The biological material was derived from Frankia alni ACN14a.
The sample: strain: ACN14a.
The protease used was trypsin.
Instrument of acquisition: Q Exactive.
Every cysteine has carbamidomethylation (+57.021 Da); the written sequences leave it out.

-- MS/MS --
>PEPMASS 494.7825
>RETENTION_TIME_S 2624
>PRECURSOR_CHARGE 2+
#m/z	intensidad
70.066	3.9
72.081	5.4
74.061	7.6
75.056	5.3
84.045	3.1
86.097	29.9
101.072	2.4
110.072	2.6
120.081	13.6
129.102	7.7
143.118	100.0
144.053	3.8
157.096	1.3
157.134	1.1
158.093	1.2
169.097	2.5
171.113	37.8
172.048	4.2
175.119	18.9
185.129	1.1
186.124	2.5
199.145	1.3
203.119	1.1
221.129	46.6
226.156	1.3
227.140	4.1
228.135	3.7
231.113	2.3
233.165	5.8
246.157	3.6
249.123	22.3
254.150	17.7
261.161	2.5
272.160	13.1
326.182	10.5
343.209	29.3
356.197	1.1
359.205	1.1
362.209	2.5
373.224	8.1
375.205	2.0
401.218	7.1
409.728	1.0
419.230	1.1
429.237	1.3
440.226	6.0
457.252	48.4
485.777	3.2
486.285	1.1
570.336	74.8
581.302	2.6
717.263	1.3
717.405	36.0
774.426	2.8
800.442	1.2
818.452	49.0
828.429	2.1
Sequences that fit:
1. GITFLNPAR [99%]
PTMs: none
Intensity explained: 90%
Bond coverage: 7 of 8
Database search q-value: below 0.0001
Source protein: Phosphoketolase (FRAAL3470, Q0RK45)
Precursor neutral mass: 987.550 Da
Order not fixed by the main ion series: G1-I2
Matched peaks:
imm P	70.066
imm T	74.061
imm L/I	86.097
imm F	120.081
a2	143.118
y1-NH3	158.093
int PA	169.097
b2	171.113
y1	175.119
int TF-CO	221.129
int LN	228.135
int TF-H2O	231.113
int FL-CO	233.165
y2	246.157
int TF	249.123
b3-H2O	254.150
int FL	261.161
b3	272.160
y3-NH3	326.182
y3	343.209
y6++	359.205
int ITF	362.209
int FLN	375.205
b4-H2O	401.218
y7++	409.728
b4	419.230
y4-NH3	440.226
y4	457.252
parent-H2O++	485.777
y5	570.336
y6	717.405
y7-H2O	800.442
y7	818.452